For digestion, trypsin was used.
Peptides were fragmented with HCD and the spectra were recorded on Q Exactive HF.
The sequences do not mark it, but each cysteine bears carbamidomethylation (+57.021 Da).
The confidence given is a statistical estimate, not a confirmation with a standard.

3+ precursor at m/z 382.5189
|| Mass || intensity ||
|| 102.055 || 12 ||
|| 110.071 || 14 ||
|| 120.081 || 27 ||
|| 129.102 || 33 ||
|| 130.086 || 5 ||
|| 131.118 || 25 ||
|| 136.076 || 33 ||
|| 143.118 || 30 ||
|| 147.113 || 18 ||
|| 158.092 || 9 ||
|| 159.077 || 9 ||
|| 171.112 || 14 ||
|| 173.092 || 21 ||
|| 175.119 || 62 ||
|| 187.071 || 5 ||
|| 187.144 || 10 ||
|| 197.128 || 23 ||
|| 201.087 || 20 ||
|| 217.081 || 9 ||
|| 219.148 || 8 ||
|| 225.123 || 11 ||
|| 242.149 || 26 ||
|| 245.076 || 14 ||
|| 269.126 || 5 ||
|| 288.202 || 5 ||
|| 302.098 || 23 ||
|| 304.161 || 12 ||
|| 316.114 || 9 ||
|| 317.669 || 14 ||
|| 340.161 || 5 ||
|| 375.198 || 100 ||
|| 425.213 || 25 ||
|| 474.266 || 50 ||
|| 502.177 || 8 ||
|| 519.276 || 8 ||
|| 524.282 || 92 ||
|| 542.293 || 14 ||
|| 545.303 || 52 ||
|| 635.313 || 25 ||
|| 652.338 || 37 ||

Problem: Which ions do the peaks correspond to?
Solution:
m/z 175.119: y1
m/z 304.161: y2
m/z 375.198: y3
m/z 474.266: y4
m/z 545.303: y5
m/z 201.087: b2
m/z 316.114: b3
m/z 502.177: b5
m/z 158.092: y1-NH3
m/z 173.092: a2
m/z 242.149: int(AVA)
m/z 302.098: int(DEG)
m/z 102.055: imm(E)

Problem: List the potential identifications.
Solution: AEDEGVAVAER
Match probability: 0.99

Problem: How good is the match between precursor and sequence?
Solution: A theoretical m/z of 382.5193 puts the error at -1.0 ppm.

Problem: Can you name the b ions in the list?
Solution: b2, b3 and b5.

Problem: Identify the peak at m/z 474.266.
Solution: m/z 474.266 is y4: the last 4 residues (VAER), charge 1+.

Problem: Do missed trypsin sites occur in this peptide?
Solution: Count: 0.